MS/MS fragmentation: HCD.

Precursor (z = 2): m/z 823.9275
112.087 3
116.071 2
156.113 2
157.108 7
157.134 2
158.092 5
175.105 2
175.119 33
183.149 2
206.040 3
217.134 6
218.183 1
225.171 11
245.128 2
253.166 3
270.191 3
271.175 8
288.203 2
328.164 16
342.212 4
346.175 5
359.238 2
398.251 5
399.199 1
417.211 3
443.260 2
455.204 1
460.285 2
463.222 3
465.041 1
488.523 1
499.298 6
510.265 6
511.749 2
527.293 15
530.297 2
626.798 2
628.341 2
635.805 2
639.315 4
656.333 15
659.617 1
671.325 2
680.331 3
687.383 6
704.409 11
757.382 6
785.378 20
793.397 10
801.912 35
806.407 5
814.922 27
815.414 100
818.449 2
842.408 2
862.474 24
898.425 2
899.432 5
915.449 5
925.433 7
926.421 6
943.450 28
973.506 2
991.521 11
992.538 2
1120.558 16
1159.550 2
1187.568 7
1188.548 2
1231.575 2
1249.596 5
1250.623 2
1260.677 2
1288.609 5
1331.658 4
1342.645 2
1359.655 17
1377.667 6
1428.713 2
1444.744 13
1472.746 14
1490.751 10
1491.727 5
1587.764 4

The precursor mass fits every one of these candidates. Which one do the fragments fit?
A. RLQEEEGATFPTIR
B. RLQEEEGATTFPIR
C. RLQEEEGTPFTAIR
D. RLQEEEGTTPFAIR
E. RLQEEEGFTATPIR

Answer: C, RLQEEEGTPFTAIR. b and y ions that find a matching peak: 17 for A, 17 for B, 23 for C, 21 for D and 17 for E.

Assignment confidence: near certain
Peaks accounted for:
  112.09 imm. R-NH3
  157.11 y1-H2O
  158.09 y1-NH3
  175.12 y1
  217.13 PF-CO internal
  245.13 PF internal
  253.17 b2-NH3
  270.19 b2
  271.18 y2-NH3
  288.20 y2
  328.16 TPF-H2O internal
  342.21 y3-NH3
  346.18 TPF internal
  359.24 y3
  398.25 b3
  417.21 PFTA internal
  443.26 y4-NH3
  460.29 y4
  463.22 b8-H2O++
  499.30 a4
  510.27 b4-NH3
  511.75 b9-H2O++
  527.29 b4
  530.30 PFTAI internal
  628.34 a5
  635.81 b11-H2O++
  639.32 b5-NH3
  656.33 b5
  671.33 b12-H2O++
  680.33 b12++
  687.38 y6-NH3
  704.41 y6
  757.38 a6
  785.38 b6
  814.92 parent-H2O++
  815.41 parent-NH3++
  842.41 b7
  862.47 y8
  915.45 a8
  925.43 b8-H2O
  926.42 b8-NH3
  943.45 b8
  973.51 y9-H2O
  991.52 y9
  1120.56 y10
  1187.57 b10
  1231.58 y11-H2O
  1249.60 y11
  1288.61 b11
  1331.66 a12
  1342.65 b12-NH3
  1359.66 b12
  1377.67 y12
  1444.74 a13
  1472.75 b13
  1490.75 y13